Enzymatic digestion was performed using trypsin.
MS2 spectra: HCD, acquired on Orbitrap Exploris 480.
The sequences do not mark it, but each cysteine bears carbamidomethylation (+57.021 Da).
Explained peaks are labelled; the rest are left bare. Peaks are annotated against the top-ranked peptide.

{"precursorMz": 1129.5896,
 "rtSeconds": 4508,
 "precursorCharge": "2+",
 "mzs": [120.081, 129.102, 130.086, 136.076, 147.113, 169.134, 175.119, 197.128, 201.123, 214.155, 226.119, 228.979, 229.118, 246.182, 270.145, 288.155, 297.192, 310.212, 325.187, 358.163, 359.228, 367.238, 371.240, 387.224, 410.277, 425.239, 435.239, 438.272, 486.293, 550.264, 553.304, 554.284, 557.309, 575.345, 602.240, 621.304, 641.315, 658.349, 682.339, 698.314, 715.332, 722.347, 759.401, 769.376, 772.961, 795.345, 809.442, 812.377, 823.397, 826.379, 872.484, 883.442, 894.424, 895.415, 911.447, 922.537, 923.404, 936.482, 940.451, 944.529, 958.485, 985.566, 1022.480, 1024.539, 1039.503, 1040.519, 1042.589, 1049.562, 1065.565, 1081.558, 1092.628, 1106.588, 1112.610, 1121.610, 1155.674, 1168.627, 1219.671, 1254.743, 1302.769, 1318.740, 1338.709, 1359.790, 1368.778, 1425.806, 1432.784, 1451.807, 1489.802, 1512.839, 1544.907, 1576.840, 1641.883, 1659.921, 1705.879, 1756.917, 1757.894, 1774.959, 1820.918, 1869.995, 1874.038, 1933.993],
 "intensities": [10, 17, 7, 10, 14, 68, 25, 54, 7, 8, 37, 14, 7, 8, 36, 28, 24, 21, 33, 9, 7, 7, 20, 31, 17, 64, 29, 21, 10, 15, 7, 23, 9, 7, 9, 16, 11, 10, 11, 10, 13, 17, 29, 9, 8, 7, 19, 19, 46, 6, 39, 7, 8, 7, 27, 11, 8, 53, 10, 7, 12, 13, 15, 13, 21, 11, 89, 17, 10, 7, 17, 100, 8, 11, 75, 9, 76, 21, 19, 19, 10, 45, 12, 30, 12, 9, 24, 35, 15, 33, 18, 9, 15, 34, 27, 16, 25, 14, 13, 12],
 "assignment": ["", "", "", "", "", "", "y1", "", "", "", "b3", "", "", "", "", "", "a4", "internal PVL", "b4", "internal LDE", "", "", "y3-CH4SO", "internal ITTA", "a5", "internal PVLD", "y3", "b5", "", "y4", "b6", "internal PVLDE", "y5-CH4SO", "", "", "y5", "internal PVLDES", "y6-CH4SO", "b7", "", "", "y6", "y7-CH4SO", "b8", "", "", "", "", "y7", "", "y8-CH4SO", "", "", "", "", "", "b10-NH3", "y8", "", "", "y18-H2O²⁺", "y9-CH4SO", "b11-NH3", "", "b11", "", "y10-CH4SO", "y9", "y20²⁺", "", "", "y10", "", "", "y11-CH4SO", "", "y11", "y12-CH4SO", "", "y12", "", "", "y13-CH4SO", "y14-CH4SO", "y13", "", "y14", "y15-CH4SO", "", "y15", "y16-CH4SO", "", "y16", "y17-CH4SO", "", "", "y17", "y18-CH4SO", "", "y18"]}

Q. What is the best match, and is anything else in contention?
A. {"GAPVLDESGNVIGIITTADLM[Oxidation]R": "secure"}